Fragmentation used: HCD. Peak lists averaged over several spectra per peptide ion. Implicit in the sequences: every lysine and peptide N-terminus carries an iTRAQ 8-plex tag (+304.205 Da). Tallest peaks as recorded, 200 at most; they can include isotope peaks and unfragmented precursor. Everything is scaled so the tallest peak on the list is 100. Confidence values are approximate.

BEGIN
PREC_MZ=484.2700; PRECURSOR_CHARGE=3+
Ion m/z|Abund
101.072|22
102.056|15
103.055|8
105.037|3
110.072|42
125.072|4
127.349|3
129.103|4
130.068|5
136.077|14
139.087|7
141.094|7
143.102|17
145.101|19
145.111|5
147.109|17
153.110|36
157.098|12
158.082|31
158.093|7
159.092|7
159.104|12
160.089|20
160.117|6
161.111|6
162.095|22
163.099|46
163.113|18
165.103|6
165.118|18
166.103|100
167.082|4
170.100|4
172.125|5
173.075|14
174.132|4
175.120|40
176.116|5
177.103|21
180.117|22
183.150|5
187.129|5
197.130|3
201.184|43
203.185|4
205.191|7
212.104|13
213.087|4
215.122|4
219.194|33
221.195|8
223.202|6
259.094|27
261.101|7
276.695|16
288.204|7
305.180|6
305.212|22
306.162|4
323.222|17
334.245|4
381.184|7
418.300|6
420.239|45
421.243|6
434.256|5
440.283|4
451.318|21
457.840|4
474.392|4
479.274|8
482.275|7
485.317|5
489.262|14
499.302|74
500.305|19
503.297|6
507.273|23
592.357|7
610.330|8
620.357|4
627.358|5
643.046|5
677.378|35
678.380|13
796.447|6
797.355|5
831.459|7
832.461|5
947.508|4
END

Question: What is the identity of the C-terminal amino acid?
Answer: That is arginine (R).

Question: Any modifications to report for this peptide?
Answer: Nope.

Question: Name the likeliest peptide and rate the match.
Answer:
* DSLGFQPNLR | very high

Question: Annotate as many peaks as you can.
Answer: 175.120 y1, 288.204 y2, 499.302 y4, 627.358 y5, 831.459 y7, 420.239 b1, 507.273 b2, 620.357 b3, 677.378 b4, 158.093 y1-NH3, 482.275 y4-NH3, 610.330 y5-NH3, 489.262 b2-H2O, 479.274 a2, 592.357 a3, 101.072 imm. Q, 305.212 tag ion, 421.243 b1 13C, 500.305 y4 13C, 678.380 b4 13C, 832.461 y7 13C